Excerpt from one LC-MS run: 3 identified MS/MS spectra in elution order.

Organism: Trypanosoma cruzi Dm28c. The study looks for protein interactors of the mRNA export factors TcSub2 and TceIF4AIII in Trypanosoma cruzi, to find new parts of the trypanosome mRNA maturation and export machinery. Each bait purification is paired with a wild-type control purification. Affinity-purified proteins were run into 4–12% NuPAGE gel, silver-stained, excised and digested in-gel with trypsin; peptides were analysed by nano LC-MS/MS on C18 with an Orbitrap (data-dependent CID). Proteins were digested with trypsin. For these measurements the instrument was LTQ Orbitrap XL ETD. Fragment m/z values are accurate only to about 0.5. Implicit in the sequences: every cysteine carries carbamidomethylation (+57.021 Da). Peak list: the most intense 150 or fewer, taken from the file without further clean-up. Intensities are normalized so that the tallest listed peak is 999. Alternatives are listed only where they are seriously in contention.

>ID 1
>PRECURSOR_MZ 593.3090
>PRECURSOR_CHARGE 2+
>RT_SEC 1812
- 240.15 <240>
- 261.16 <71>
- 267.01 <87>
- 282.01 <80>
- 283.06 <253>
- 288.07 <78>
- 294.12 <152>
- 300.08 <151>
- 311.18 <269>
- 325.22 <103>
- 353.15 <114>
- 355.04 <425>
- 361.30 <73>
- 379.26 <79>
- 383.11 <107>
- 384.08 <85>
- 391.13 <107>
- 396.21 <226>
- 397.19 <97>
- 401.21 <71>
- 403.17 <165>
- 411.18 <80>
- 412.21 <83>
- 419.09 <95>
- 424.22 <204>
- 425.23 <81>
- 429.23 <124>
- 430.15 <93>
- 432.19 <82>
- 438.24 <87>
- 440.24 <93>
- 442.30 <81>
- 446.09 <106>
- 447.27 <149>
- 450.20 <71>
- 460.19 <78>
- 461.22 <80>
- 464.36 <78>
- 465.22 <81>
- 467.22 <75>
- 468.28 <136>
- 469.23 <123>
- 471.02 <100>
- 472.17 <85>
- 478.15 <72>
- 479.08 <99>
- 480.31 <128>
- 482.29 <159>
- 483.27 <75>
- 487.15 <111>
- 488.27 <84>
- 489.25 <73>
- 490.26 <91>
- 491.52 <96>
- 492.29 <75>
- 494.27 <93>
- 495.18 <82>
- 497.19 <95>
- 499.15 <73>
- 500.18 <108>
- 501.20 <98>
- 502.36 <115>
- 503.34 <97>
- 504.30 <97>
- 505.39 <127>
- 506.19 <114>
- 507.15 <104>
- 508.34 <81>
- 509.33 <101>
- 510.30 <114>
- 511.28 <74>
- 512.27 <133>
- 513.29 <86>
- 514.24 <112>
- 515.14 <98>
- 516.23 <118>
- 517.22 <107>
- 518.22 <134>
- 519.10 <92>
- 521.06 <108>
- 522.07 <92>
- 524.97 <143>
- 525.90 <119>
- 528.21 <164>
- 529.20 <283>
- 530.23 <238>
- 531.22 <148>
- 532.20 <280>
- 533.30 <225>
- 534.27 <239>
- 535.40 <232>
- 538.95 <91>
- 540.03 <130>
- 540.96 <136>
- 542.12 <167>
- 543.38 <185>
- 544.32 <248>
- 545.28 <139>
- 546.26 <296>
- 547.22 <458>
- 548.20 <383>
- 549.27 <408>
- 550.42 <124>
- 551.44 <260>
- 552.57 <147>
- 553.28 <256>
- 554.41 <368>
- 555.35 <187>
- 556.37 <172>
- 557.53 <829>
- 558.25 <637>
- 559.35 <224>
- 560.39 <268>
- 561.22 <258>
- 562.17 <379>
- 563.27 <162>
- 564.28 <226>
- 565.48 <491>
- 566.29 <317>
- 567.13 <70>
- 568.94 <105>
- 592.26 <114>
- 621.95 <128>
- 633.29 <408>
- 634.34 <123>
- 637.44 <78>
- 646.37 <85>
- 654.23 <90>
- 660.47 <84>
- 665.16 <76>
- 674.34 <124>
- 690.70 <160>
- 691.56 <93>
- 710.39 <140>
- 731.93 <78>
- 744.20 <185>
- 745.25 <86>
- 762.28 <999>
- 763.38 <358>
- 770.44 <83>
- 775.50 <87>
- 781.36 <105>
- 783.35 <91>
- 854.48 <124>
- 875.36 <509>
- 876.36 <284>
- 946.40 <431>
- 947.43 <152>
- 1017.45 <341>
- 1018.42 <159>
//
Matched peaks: 261.16 [y2+] | 403.17 [y4+] | 532.20 [y5+] | 633.29 [y6+] | 762.28 [y7+] | 875.36 [y8+] | 946.40 [y9+] | 1017.45 [y10+] | 558.25 [y11++] | 240.15 [b3+] | 311.18 [b4+] | 424.22 [b5+] | 553.28 [b6+] | 654.23 [b7+] | 783.35 [b8+] | 514.24 [y5-H2O+] | 396.21 [a5+] | 425.23 [b5+ iso1] | 634.34 [y6+ iso1] | 763.38 [y7+ iso1] | 876.36 [y8+ iso1] | 947.43 [y9+ iso1] | 1018.42 [y10+ iso1]
Possible peptides:
- APAAIETEAANK (confidence 99%)
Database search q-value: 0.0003
Taxon: Trypanosoma cruzi
Order taken from the database: N11-K12

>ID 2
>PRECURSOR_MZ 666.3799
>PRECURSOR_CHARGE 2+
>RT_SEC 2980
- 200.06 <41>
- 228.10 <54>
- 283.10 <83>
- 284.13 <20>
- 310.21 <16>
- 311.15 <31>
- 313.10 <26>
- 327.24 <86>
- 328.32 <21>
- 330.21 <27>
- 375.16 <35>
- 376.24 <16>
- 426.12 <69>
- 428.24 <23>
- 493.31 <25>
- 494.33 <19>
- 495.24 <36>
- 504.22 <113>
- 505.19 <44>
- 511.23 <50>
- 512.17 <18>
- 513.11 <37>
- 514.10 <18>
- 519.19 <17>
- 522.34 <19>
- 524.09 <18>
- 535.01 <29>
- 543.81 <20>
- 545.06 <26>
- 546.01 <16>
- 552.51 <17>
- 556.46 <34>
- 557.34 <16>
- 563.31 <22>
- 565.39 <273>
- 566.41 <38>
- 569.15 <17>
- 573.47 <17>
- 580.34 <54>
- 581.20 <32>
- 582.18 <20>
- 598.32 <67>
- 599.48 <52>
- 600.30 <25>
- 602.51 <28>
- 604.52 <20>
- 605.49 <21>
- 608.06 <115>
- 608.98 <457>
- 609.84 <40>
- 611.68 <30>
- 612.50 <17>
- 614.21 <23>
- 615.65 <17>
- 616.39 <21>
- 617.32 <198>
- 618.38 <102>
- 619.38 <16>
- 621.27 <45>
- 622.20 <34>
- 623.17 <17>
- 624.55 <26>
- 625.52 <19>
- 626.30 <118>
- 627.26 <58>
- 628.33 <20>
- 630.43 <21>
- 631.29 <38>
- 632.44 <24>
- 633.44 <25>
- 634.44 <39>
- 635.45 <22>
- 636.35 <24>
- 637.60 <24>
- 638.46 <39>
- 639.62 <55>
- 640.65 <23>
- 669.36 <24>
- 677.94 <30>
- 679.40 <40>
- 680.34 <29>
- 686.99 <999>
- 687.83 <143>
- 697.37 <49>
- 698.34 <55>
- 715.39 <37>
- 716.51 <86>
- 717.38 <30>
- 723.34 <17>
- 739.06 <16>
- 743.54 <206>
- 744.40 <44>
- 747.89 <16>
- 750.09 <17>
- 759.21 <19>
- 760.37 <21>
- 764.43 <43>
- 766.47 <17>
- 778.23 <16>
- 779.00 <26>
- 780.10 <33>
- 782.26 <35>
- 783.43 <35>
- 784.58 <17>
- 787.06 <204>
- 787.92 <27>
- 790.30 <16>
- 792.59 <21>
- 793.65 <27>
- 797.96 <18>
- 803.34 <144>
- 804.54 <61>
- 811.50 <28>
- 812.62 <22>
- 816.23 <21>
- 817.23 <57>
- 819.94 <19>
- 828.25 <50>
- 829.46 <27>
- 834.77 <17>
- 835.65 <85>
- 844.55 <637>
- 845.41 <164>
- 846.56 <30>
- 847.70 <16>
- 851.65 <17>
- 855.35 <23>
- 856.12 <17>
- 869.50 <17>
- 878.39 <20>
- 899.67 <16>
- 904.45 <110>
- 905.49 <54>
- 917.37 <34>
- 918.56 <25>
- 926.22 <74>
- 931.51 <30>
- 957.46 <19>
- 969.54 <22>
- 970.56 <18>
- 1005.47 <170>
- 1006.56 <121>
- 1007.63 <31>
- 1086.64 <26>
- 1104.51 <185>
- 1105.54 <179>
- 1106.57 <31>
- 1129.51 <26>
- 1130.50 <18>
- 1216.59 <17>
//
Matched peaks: 375.16 [y3+] | 504.22 [y4+] | 617.32 [y5+] | 716.51 [y6+] | 803.34 [y7+] | 904.45 [y8+] | 1005.47 [y9+] | 1104.51 [y10+] | 608.98 [y11++] | 228.10 [b2+] | 327.24 [b3+] | 428.24 [b4+] | 715.39 [b7+] | 1086.64 [y10-H2O+] | 511.23 [b5-H2O+] | 598.32 [b6-H2O+] | 697.37 [b7-H2O+] | 811.50 [b8-NH3+] | 200.06 [a2+] | 505.19 [y4+ iso1] | 618.38 [y5+ iso1] | 717.38 [y6+ iso1] | 905.49 [y8+ iso1] | 1006.56 [y9+ iso1]
Possible peptides:
- NIVTTSVIETVR (confidence 99%)
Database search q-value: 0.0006
Taxon: Trypanosoma cruzi
Order taken from the database: T10-R12

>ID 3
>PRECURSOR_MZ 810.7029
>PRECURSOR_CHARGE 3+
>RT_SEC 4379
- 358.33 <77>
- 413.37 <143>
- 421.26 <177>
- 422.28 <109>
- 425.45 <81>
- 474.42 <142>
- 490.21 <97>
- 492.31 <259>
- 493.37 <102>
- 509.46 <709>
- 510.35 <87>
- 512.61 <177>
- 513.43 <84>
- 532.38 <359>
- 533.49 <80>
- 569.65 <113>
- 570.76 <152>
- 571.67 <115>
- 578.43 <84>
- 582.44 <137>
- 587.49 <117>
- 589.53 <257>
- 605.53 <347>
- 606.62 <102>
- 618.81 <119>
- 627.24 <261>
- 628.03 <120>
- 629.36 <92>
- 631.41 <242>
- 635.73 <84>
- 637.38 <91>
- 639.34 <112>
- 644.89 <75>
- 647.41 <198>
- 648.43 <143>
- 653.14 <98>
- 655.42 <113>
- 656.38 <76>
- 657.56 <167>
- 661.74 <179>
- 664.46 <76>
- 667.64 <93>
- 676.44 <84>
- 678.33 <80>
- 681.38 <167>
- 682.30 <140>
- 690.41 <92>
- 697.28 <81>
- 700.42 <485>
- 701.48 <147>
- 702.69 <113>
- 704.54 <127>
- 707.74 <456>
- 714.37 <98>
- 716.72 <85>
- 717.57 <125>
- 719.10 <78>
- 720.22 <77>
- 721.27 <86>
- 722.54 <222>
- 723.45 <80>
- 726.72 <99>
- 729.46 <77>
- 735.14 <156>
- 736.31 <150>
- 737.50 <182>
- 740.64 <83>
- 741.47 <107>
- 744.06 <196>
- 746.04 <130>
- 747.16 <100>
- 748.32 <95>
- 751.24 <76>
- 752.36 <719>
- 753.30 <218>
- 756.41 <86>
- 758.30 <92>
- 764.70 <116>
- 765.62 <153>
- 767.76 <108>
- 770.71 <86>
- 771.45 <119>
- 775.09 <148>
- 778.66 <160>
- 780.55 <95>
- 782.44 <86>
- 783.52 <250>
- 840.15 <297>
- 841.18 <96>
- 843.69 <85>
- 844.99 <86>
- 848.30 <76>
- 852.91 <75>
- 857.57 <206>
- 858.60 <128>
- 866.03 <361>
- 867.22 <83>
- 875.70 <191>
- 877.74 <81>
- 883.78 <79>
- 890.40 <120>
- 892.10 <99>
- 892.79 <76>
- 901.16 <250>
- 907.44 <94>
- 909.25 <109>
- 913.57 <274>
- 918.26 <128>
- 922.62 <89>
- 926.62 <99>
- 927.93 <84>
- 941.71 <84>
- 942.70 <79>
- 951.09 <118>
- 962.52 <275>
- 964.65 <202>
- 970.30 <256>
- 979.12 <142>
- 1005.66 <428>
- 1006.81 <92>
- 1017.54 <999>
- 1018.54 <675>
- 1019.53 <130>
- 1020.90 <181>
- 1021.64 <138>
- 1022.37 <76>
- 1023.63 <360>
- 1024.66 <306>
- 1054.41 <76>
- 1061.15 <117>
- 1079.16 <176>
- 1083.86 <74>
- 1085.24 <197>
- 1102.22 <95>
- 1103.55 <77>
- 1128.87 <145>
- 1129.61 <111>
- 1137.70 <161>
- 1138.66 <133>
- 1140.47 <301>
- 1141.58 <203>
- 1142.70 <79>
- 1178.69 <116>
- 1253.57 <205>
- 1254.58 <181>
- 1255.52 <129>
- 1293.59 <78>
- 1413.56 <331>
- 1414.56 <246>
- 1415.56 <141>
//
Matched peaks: 421.26 [y3+] | 492.31 [y4+] | 605.53 [y5+] | 1017.54 [y8+] | 509.46 [y8++] | 589.53 [y9++] | 962.52 [y15++] | 1140.47 [b9+] | 570.76 [b9++] | 1253.57 [b10+] | 627.24 [b10++] | 1413.56 [b11+] | 707.74 [b11++] | 913.57 [b14++] | 1005.66 [b16++] | 1079.16 [b17++] | 493.37 [y4+ iso1] | 606.62 [y5+ iso1] | 1018.54 [y8+ iso1] | 1141.58 [b9+ iso1] | 1254.58 [b10+ iso1] | 1414.56 [b11+ iso1]
Possible peptides:
- VFIM(+15.99)DNCEDLCPEWLAFVR (confidence 99%)
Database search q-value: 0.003
Order taken from the database: V1-M4, D5-D9, P12-W14, V18-R19